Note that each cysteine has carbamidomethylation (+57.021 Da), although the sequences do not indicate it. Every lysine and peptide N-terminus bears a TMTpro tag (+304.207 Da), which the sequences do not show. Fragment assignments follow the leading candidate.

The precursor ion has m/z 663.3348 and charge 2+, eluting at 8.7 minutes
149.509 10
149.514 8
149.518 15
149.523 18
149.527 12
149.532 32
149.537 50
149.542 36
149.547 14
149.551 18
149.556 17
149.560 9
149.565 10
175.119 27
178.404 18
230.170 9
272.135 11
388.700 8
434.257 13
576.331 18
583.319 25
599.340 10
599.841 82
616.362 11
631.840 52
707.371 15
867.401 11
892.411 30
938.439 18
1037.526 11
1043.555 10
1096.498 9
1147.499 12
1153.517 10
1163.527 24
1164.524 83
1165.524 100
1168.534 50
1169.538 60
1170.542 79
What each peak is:
  175.119 y1 +R
  892.411 y8
  434.257 b1 +E
  576.331 b3 +AA
  707.371 b4 +M
  867.401 b5 +C
  938.439 b6 +A
  272.135 y2-NH3
Best match: EAAMCAVNR
Confidence: probable
Alternatives: none
Modified residues: only the fixed ones
Chemical formula: C47[13C]7H93N15[15N]2O17S2
Calculated monoisotopic mass: 1324.6552 Da
Cleavages seen: 6 of 8
From protein: Nuclear valosin-containing protein-like (NVL, O15381)
Protein positions: 480-488
Observed mass: 1324.655 Da
Order not fixed by the main ion series: V7-N8

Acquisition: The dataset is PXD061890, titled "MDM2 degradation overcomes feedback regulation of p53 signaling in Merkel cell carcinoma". Sample organism: Homo sapiens. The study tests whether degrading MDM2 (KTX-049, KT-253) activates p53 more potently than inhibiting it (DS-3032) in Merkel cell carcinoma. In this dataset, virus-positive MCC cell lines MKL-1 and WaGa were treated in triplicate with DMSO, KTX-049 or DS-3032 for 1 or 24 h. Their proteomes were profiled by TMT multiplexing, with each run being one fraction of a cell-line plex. The digesting enzyme was trypsin. Mass spectrometer: Orbitrap Fusion Lumos. Fragmentation method: HCD.